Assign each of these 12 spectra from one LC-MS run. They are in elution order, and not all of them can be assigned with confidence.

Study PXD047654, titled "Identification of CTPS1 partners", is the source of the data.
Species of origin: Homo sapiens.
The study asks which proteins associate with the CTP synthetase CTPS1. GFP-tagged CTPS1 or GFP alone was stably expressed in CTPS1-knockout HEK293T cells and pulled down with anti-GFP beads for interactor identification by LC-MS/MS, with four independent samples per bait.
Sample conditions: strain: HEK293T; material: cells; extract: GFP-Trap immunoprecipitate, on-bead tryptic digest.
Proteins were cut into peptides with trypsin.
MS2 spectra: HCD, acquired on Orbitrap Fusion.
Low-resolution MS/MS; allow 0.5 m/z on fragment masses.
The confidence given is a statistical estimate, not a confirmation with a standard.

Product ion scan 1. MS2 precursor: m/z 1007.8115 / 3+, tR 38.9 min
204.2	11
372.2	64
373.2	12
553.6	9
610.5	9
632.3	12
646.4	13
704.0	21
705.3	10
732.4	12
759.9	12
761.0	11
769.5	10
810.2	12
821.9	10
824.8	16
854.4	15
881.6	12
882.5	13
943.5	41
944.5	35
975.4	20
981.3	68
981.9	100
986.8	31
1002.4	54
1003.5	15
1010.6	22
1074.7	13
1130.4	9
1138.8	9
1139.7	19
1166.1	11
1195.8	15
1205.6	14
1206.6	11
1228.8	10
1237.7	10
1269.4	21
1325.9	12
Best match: GRGGPPGQFHDNAN(deam)GGQNGTVQEIM(ox)IPAGK
Confidence: 0.85
Intensity explained: 45%; Protein: Far upstream element-binding protein 2 (KHSRP, Q92945); Precursor neutral mass: 3020.413 Da
Fragment assignments:
372.2  y4
1002.4  y9
1010.6  b21^2
1269.4  b25^2
704.0  b14^2
824.8  b17^2
1003.5  y9 13C
1195.8  b24^2
854.4  b9
646.4  b13^2
1074.7  b22^2
759.9  b23^3
373.2  y4 13C
1325.9  b26^2
632.3  y6
732.4  b15^2
204.2  y2
553.6  b11^2
1138.8  b23^2
1130.4  b23-NH3^2 or b23-H2O^2

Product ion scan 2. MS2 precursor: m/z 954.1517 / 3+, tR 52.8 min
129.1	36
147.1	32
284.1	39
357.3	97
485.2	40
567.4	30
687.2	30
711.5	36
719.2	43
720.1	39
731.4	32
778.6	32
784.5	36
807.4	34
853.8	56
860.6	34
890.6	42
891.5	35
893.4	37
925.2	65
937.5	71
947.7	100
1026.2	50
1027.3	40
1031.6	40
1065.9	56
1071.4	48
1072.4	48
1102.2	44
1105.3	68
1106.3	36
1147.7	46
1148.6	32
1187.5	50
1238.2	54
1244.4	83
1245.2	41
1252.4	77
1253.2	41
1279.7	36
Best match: STLADYSAQKDLEPESDRSAQPLPLK as its M+1 isotope
Confidence: 0.90
Intensity explained: 35%; Protein: Apoptotic chromatin condensation inducer in the nucleus (ACIN1, Q9UKV3); Precursor neutral mass: 2859.433 Da (M+1 peak)
Fragment assignments:
357.3  y3
1244.4  y22^2
1252.4  b23^2
937.5  b9
1105.3  y20^2
925.2  y25^3
853.8  y8 or y23^3
1026.2  y18^2
1279.7  y23^2
147.1  y1
567.4  y5

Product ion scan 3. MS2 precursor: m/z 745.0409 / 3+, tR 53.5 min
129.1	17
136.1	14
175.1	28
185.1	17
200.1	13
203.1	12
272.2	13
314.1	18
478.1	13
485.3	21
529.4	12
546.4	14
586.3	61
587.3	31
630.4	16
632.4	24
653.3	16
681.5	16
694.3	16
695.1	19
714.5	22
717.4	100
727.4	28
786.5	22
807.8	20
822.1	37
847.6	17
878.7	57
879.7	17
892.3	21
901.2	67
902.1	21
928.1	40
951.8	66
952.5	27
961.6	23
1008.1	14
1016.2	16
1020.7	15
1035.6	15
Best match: DSETGENIRQAASSLQQASLK
Confidence: 0.90
Intensity explained: 32%; Precursor neutral mass: 2232.101 Da
Fragment assignments:
901.2  y17^2
951.8  y18^2
175.1  a2
961.6  y9
807.8  y15^2
314.1  b3-H2O
185.1  b2-H2O
129.1  y1-H2O
694.3  y13^2
1016.2  y19^2
546.4  y5
529.4  y5-NH3
203.1  b2

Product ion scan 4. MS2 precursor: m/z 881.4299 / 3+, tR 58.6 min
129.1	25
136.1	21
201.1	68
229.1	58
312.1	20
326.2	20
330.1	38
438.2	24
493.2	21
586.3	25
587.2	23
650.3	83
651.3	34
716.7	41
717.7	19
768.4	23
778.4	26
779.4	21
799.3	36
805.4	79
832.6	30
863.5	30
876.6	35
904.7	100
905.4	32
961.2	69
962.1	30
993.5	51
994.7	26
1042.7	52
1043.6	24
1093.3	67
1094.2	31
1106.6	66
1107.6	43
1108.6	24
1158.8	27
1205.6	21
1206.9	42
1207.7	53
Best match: VEPMTYLGSSQNEVLNTKPDYQK as its M+1 isotope
Confidence: 0.35
Other possibilities: VEPMTYLGSSQ(deam)NEVLNTKPDYQK (prob. 0.25); VEPMTYLGSSQN(deam)EVLNTKPDYQK (prob. 0.25)
Precursor neutral mass: 2641.268 Da (M+1 peak)
Fragment assignments (best match):
904.7  y16^2
650.3  y5
805.4  y21^3
961.2  y17^2
201.1  a2
1093.3  y19^2
1106.6  y9
229.1  b2
1042.7  y18^2
993.5  y8
1107.6  y9 13C
1206.9  y21^2
651.3  y5 13C
832.6  y14^2
863.5  a8
1158.8  y20^2
994.7  y8 13C
778.4  y6
129.1  y1-H2O
438.2  y3
768.4  b14^2
1205.6  y10
136.1  immonium Y
326.2  b3

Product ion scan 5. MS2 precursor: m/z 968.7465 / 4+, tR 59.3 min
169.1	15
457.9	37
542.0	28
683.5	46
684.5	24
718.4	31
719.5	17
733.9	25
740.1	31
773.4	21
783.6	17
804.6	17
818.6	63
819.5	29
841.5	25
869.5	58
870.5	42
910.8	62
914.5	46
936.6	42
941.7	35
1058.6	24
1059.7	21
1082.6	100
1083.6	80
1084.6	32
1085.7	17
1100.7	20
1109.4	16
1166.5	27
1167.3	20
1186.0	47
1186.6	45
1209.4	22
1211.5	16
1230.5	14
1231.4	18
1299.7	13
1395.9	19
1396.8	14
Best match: RVEIQM(ox)PKPAEAPTAPSPAQTLENSEPAPVSQLQSR as its M+1 isotope
Confidence: 0.85
Intensity explained: 46%; Protein: Septin-9 (SEPTIN9, Q9UHD8); Precursor neutral mass: 3870.957 Da (M+1 peak)
Fragment assignments:
1082.6  y10
1083.6  y10 13C
818.6  b15^2
910.8  b17^2
914.5  y8
457.9  y8^2
718.4  y6
740.1  b21^3
542.0  y10^2
1058.6  b20^2
773.4  b6
719.5  y6 13C
1109.4  b21^2
1211.5  y11
1230.5  b23^2

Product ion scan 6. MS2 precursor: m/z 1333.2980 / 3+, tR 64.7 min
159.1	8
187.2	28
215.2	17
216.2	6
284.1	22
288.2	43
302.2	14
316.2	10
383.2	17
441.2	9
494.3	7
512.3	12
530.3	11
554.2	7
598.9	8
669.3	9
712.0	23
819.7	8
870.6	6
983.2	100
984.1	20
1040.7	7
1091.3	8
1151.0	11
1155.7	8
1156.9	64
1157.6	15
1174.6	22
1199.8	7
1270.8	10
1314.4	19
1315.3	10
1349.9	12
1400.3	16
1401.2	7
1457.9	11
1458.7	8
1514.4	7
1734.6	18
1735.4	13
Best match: TLSVEPSQQLDTASTEETDPETSQPEPNRPSELDLR as its M+1 isotope
Confidence: 0.60
Other possibilities: TLSVEPSQQ(deam)LDTASTEETDPETSQPEPNRPSELDLR (prob. 0.10); TLSVEPSQ(deam)QLDTASTEETDPETSQPEPNRPSELDLR (prob. 0.10)
Protein: Gem-associated protein 5 (GEMIN5, Q8TEQ6); Precursor neutral mass: 3996.872 Da (M+1 peak)
Fragment assignments (best match):
983.2  y17^2
1156.9  y31^3
288.2  y2
187.2  a2
712.0  y12^2
284.1  b3-H2O
1314.4  y23^2
1734.6  y31^2
383.2  b4-H2O
215.2  b2
1400.3  y25^2
302.2  b3
512.3  b5-H2O
1349.9  y24^2
1457.9  y26^2
530.3  b5
1270.8  y22^2
1091.3  y19^2
598.9  y10^2
819.7  y14^2
1155.7  y20^2
1514.4  y27^2
1040.7  y18^2
1199.8  y32^3

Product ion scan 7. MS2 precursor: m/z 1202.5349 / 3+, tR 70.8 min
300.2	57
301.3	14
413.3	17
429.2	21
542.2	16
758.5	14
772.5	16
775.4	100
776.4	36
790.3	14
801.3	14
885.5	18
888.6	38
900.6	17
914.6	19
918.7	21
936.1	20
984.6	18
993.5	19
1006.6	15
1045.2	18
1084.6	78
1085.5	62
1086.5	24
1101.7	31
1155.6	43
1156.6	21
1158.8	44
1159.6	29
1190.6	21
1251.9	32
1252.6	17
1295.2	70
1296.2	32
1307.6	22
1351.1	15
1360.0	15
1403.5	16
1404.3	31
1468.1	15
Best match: LADLEEESESWDN(deam)SEAEEEEKAPVLPESTEGR
Confidence: 0.65
Other possibilities: LADLEEESESWDNSEAEEEEKAPVLPESTEGR as its M+1 isotope (prob. 0.15)
The extra dalton could be deamidation or an isotope peak.
Precursor neutral mass: 3604.583 Da
Fragment assignments (best match):
775.4  y7
1084.6  y10
1085.5  y10 13C
300.2  b3
1158.8  y21^2
1155.6  y11
888.6  y8
776.4  y7 13C
1251.9  y22^2
1101.7  y20^2
1156.6  y11 13C
936.1  y17^2
413.3  b4
900.6  y16^2
1403.5  y25^2
542.2  b5
1360.0  b24^2 or y24^2
1468.1  y26^2

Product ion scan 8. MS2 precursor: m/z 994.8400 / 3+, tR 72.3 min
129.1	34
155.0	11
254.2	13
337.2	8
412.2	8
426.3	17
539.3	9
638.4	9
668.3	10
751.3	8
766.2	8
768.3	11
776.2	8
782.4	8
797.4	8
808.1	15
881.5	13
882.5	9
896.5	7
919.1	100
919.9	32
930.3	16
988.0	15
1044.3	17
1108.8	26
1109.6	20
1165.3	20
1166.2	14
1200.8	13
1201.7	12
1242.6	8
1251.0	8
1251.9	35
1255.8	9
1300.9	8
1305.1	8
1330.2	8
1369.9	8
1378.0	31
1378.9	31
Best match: KVPGVTAIELDEDTGTFRIYGESADAVK as its M+1 isotope
Confidence: 0.35
Precursor neutral mass: 2981.498 Da (M+1 peak)
Fragment assignments:
919.1  y26^3
129.1  y1-H2O
1378.0  y26^2
1108.8  y20^2
1165.3  y21^2
1044.3  y19^2
930.3  y17^2
808.1  y15^2
1200.8  y22^2
539.3  y15^3
776.2  y8
1251.0  y23^2
1300.9  y24^2

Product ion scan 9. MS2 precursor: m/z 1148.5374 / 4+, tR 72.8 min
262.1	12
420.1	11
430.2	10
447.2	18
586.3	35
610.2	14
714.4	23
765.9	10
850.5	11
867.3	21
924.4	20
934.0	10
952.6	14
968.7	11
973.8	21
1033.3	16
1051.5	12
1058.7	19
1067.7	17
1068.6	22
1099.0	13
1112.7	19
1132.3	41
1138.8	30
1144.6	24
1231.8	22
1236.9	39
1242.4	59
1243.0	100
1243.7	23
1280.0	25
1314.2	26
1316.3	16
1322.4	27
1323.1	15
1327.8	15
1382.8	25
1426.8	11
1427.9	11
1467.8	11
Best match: M(ox)NGQYQQPTDSLNNDNKYSLFAVVNHQ(deam)GTLESGHYTSFIR
Confidence: 0.35
Other possibilities: M(ox)NGQYQQ(deam)PTDSLNNDNKYSLFAVVNHQGTLESGHYTSFIR (prob. 0.15); M(ox)NGQYQQPTDSLNNDNKYSLFAVVN(deam)HQGTLESGHYTSFIR (prob. 0.15); M(ox)NGQYQ(deam)QPTDSLNNDNKYSLFAVVNHQGTLESGHYTSFIR (prob. 0.10)
Positional isomers that this scan does not fully resolve.
Precursor neutral mass: 4590.120 Da
Fragment assignments (best match):
1243.0  y33^3
1132.3  y20^2 or y30-H2O^3
1236.9  y33-H2O^3
1314.2  y23^2 or b23-H2O^2
867.3  y15^2
924.4  y16^2
447.2  b4
1067.7  y9
610.2  b5
262.1  b2
1467.8  y13
430.2  b4-NH3

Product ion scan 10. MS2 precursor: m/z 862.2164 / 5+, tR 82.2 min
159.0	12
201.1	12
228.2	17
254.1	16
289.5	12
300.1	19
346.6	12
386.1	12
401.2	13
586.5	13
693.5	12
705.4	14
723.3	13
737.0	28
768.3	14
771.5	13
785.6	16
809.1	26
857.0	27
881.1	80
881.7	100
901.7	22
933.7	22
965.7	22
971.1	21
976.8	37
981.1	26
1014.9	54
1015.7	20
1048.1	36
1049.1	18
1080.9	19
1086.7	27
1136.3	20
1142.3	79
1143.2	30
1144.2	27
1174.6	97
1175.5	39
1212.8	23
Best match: ASLNPSDTPPSVVNEDFLHDLKETNISYSQEADDRVFR as its M+1 isotope
Confidence: 0.65
Other possibilities: ASLNPSDTPPSVVNEDFLHDLKETN(deam)ISYSQEADDRVFR (prob. 0.15); ASLNPSDTPPSVVNEDFLHDLKETNISYSQ(deam)EADDRVFR (prob. 0.05)
Protein: Alkyldihydroxyacetonephosphate synthase, peroxisomal (AGPS, O00116); Precursor neutral mass: 4306.046 Da (M+1 peak)
Fragment assignments (best match):
1174.6  y30^3
1142.3  y29^3
1014.9  y25^3
976.8  y24^3
737.0  y12^2
933.7  y23^3
965.7  y16^2
1080.9  y27^3
254.1  b3-H2O
768.3  b8-H2O
346.6  y5^2
693.5  y11^2
289.5  y4^2
159.0  b2
386.1  b4

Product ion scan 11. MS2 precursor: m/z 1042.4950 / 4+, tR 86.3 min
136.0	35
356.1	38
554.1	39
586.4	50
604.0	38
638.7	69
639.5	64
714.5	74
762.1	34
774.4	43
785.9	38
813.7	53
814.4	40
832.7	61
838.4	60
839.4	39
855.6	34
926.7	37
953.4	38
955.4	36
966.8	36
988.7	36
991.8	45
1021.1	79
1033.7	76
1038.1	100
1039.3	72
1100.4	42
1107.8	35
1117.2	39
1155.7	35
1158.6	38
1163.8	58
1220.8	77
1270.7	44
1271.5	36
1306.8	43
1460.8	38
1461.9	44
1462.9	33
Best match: none found
Precursor neutral mass: 4165.951 Da

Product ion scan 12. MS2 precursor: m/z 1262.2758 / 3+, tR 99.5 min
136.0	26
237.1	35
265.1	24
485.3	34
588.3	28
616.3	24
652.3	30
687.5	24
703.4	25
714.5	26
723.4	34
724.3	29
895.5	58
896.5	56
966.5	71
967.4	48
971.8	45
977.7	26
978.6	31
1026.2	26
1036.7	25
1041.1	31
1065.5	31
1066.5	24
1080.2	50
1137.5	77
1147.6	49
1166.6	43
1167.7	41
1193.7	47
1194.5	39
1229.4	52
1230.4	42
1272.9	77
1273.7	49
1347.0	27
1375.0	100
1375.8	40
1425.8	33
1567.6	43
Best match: TYGNTDGPETGFSAIDTDERN(deam)SGPALTESLVQTLVK
Confidence: 0.35
Precursor neutral mass: 3783.806 Da
Fragment assignments:
1375.0  y26^2
1137.5  y21^2
1272.9  y24^2
1080.2  y20^2
971.8  y18^2
1567.6  y30^2
237.1  a2
1425.8  y27^2
652.3  b6
588.3  y5
1347.0  y25^2
977.7  b19-H2O^2
1026.2  y29^3
136.0  immonium Y
714.5  y20-H2O^3
1036.7  b10
265.1  b2
616.3  y11^2
687.5  y6